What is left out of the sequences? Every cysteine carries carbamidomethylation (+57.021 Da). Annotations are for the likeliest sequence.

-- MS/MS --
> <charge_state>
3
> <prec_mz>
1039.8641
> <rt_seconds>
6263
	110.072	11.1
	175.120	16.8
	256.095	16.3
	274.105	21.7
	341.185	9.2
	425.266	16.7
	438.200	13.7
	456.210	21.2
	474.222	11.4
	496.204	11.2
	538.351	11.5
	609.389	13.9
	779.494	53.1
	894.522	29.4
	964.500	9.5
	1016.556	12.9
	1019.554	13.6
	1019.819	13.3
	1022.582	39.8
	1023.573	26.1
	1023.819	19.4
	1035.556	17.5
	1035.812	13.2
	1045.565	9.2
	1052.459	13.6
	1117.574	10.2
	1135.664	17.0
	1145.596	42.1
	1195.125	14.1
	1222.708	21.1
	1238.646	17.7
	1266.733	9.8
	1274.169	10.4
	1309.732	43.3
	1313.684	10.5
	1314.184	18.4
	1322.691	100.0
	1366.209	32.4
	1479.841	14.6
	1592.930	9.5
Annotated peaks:
  175.12 y1
  425.27 y3
  538.35 y4
  609.39 y5
  779.49 y7
  894.52 y8
  1022.58 y9
  1135.66 y10
  1222.71 y11
  1309.73 y12
  1479.84 y14
  1592.93 y15
  1145.60 y22^2
  1195.13 y23^2
  1238.65 y24^2
  1274.17 y25^2
  1322.69 y26^2
  1366.21 y27^2
  274.11 b3
  474.22 b5
  1313.68 y26-18^2
  1314.18 y26-17^2
  256.10 b3-18
  456.21 b5-18
  110.07 imm H
Shortlist:
1. EGSLSPASVGSDTLSDLGISSLQDGLALHIR and a sodium ion in place of a proton (+21.982 Da), position not fixed by the fragments	0.90
Protein match: Acetyl-CoA carboxylase 1 (ACACA, Q13085); Protein positions: 46-76; Species: Homo sapiens

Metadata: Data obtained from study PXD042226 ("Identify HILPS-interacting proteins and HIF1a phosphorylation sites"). Organism of origin: Homo sapiens. Sample details: material: RNA pull-down eluate; treatment: bait: biotinylated antisense HILPS RNA (control). Enzymatic digestion was performed using trypsin. The instrument was Q Exactive, and the fragmentation method was HCD.